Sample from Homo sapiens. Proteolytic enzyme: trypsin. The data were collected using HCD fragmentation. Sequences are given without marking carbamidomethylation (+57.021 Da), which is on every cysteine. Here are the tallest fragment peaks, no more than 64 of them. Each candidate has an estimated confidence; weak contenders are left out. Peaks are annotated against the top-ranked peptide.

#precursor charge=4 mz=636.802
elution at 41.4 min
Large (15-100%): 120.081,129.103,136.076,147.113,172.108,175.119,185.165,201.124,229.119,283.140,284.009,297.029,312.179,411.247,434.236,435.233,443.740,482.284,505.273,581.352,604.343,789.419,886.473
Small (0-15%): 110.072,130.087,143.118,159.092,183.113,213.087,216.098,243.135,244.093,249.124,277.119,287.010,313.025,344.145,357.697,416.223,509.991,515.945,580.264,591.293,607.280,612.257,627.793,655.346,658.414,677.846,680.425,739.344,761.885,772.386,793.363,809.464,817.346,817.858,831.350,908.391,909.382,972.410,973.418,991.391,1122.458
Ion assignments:
120.081,imm(F)
129.103,a1
175.119,y1
357.697,y7-H2O(2+)
416.223,y4-H2O
434.236,y4
505.273,y5
604.343,y6
789.419,y8
Proposed peptide: [Carbamyl]-IEERSQTVKCSCFSGQVAGTTR (60%)